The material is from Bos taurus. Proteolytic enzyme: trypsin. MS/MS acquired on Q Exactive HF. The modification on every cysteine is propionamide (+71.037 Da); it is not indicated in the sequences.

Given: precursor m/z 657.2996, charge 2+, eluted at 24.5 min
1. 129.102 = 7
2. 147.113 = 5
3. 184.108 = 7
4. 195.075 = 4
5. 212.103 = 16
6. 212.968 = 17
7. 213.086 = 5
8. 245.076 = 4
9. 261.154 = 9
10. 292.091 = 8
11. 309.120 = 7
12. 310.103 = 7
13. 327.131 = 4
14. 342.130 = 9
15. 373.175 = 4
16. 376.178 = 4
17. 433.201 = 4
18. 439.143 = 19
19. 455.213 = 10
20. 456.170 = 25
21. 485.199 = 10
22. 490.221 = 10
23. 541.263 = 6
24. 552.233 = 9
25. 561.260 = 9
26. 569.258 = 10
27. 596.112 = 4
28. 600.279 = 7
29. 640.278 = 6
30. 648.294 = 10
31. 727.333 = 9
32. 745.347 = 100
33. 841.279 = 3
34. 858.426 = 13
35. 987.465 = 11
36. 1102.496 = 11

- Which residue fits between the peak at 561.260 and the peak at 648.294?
  Spacing 87.034 -> serine (S), residue mass 87.032.

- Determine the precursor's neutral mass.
  Take the m/z, subtract 1.00728, multiply what remains by 2, and you get 1312.585 Da.

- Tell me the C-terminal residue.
  That is lysine (K).

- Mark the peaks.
  - y_1-H2O, 129.102
- y_1, 147.113
- a_2, 184.108
- b_2-NH3, 195.075
- b_2, 212.103
- int. PD, 213.086
- int. DE, 245.076
- y_3, 261.154
- b_3-H2O, 309.120
- b_3-NH3, 310.103
- b_3, 327.131
- int. PDE, 342.130
- y_9²⁺, 373.175
- y_4, 376.178
- y_5, 433.201
- b_4-NH3, 439.143
- int. PDEL, 455.213
- b_4, 456.170
- int. PSAGGD, 485.199
- y_6, 490.221
- a_5, 541.263
- b_5-NH3, 552.233
- y_7, 561.260
- b_5, 569.258
- y_13²⁺, 600.279
- y_8, 648.294
- y_9-H2O, 727.333
- y_9, 745.347
- y_10, 858.426
- y_11, 987.465
- y_12, 1102.496

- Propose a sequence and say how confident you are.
  NPDELPSAGGDGGK
Match confidence: secure
Alternative assignments: none found